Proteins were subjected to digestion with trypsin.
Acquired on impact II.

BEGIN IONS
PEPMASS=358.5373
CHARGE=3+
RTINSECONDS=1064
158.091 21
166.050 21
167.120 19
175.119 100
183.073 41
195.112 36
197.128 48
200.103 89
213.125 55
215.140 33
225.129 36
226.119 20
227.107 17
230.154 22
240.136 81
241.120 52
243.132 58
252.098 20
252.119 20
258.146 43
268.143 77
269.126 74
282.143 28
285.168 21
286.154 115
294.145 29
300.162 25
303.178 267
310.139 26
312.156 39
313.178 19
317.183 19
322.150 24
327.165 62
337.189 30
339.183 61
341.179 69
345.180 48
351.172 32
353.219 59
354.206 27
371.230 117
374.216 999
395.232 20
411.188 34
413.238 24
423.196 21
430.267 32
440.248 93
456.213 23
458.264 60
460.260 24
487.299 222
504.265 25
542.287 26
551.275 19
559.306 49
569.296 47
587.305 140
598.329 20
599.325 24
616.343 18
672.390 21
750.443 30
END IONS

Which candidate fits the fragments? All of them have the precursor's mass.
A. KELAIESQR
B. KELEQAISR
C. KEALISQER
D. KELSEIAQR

Which one? D, KELSEIAQR.

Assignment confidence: probable
Labelled peaks: 175.119 -> y(1), 303.178 -> y(2), 374.216 -> y(3), 487.299 -> y(4), 616.343 -> y(5), 258.146 -> b(2), 371.230 -> b(3), 458.264 -> b(4), 587.305 -> b(5), 158.091 -> y(1)-NH3, 285.168 -> y(2)-H2O, 286.154 -> y(2)-NH3, 598.329 -> y(5)-H2O, 300.162 -> y(5)-NH3^2, 240.136 -> b(2)-H2O, 241.120 -> b(2)-NH3, 353.219 -> b(3)-H2O, 354.206 -> b(3)-NH3, 440.248 -> b(4)-H2O, 569.296 -> b(5)-H2O, 230.154 -> a(2), 430.267 -> a(4), 559.306 -> a(5), 200.103 -> int AQ